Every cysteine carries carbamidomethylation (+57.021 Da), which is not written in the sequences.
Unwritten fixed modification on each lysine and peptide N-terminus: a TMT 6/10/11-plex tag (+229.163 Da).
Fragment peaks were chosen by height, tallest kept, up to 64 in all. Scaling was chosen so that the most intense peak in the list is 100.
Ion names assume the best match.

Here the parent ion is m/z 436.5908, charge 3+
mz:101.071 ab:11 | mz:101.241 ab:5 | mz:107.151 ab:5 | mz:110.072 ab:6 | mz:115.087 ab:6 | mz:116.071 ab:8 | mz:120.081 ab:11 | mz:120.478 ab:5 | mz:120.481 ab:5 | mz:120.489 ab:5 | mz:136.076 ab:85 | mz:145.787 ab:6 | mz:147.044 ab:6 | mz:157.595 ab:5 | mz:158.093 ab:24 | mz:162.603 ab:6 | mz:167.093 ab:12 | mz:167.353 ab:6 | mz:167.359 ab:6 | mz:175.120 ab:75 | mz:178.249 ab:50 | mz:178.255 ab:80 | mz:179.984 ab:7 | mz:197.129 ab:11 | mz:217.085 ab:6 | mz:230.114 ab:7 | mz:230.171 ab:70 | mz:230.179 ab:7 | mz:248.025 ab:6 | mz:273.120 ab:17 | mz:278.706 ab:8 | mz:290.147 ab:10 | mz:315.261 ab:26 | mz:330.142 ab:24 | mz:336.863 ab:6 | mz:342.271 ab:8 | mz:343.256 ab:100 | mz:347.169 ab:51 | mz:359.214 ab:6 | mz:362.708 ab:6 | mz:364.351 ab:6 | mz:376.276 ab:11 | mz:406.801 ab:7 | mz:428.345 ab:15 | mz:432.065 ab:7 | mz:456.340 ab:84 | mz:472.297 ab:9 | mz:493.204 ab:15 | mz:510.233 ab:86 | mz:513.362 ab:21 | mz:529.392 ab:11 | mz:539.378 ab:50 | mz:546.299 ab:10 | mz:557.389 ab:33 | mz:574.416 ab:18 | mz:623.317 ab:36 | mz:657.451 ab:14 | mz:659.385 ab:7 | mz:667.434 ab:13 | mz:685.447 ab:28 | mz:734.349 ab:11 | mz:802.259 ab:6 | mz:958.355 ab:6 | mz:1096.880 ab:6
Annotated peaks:
- 175.120: y1 +R
- 290.147: y2 +D
- 347.169: y3 +G
- 510.233: y4 +Y
- 623.317: y5 +L
- 343.256: b1 +L
- 456.340: b2 +L
- 557.389: b3 +T
- 685.447: b4 +Q
- 158.093: y1-NH3
- 273.120: y2-NH3
- 330.142: y3-NH3
- 493.204: y4-NH3
- 734.349: y6-NH3
- 539.378: b3-H2O
- 667.434: b4-H2O
- 315.261: a1
- 428.345: a2
- 529.392: a3
- 657.451: a4
- 230.114: internal TQ
- 101.071: immonium Q
- 136.076: immonium Y
- 230.171: tag ion
Sequences that fit:
1. LLTQLYGDR (prob. 85%)
2. LITQLYGDR (prob. 15%)
PTMs: only the fixed ones; Formula: C56[13C]4H99N14[15N]O17; Monoisotopic mass: 1306.7448 Da; Bonds covered: 8 of 8; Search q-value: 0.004; Order not shown by the fragments: none

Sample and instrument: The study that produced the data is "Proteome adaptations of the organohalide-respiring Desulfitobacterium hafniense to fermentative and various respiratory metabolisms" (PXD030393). Material from Desulfitobacterium hafniense DCB-2 was analysed. Protease for the digest: trypsin. Setup: Orbitrap Fusion Lumos, HCD.